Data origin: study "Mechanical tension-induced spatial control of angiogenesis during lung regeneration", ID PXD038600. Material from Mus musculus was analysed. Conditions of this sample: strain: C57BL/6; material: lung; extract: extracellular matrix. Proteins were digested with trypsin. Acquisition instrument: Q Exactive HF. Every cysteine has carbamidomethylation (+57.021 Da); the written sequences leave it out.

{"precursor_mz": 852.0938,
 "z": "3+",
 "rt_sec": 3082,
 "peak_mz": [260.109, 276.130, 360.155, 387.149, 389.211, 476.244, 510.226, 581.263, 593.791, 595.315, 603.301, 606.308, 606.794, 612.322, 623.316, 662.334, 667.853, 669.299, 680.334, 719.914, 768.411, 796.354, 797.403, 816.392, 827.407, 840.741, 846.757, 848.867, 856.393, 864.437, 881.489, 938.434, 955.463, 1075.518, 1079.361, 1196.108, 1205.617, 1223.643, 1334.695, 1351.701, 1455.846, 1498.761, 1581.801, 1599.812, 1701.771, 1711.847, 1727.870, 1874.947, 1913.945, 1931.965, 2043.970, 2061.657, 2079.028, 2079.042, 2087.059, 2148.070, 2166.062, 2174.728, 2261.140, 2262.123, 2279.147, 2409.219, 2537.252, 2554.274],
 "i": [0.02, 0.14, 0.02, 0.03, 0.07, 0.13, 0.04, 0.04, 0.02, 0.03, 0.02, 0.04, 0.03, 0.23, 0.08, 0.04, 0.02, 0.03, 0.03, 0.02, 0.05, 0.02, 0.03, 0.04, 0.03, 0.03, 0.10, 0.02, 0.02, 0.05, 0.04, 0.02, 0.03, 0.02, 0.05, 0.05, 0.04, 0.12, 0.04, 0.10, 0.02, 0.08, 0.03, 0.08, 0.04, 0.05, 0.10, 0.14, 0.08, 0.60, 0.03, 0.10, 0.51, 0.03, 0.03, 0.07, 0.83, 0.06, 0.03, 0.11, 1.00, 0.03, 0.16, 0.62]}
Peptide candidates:
1) FQLSFGFQTFQPSGTLLNHQTR (0.99)
Modifications: none
Elemental formula: C117H172N32O33
Theoretical neutral mass: 2553.2765 Da
Precursor error: -6.6 ppm
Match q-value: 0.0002
Organism: Mus musculus
Stretches of unproven order: F1-Q2, P12-T15, L17-Q20, T21-R22
Fragment matches: [(768.411, "y(6)"), (881.489, "y(7)"), (1223.643, "y(11)"), (612.322, "y(11)^2"), (1351.701, "y(12)"), (1498.761, "y(13)"), (1599.812, "y(14)"), (1727.870, "y(15)"), (864.437, "y(15)^2"), (1874.947, "y(16)"), (1931.965, "y(17)"), (2079.042, "y(18)"), (2166.062, "y(19)"), (276.130, "b(2)"), (389.211, "b(3)"), (476.244, "b(4)"), (623.316, "b(5)"), (680.334, "b(6)"), (827.407, "b(7)"), (955.463, "b(8)"), (2279.147, "b(20)"), (1205.617, "y(11)-18"), (1334.695, "y(12)-17"), (667.853, "y(12)-17^2"), (1581.801, "y(14)-18"), (1913.945, "y(17)-18"), (2148.070, "y(19)-18"), (662.334, "b(6)-18"), (938.434, "b(8)-17"), (2261.140, "b(20)-18"), (2262.123, "b(20)-17"), (2554.274, "precursor")]